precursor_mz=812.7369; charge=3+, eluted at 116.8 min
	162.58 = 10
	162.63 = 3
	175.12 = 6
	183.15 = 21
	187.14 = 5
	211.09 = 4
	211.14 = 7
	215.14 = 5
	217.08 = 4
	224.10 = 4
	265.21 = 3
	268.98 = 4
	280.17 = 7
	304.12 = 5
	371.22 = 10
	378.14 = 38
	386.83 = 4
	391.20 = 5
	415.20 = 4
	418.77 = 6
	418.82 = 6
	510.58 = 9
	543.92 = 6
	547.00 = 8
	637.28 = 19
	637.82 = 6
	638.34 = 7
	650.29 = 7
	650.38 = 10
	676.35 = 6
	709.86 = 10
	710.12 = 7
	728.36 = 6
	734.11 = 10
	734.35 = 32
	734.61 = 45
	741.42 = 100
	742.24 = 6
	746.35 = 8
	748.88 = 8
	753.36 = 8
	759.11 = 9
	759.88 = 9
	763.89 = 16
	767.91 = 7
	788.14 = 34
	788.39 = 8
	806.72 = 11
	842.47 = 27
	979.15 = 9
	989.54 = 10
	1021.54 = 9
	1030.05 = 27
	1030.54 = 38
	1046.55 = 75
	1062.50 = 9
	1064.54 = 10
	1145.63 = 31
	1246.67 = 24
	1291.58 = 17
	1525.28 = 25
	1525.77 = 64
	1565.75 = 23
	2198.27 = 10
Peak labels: {"y1": 175.12, "a2": 183.15, "int TL-CO": 187.14, "b2": 211.14, "int TL": 215.14, "b3-H3PO4": 280.17, "y7(2+)": 371.22, "b3": 378.14, "b12-H2O(2+)": 637.28, "y7": 741.42, "b15-H3PO4(2+)": 748.88, "p-H2O(3+)": 806.72, "y8": 842.47, "y9": 989.54, "y20(2+)": 1030.05, "y10": 1046.55, "y21-H3PO4(2+)": 1064.54, "y11": 1145.63, "y12": 1246.67, "b12": 1291.58}
Candidate sequences:
#1 PIS[Phospho]PGLSYASHTVGFTPPATLSR, probability 90%
Formula: C107H167N28O35P

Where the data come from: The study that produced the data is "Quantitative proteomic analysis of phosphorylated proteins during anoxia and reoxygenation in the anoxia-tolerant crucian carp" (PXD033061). Organism of origin: Carassius carassius. Sample conditions: material: brain; extract: phosphopeptides (TiO2 enrichment). Digestion enzyme: trypsin. Recorded on Q Exactive.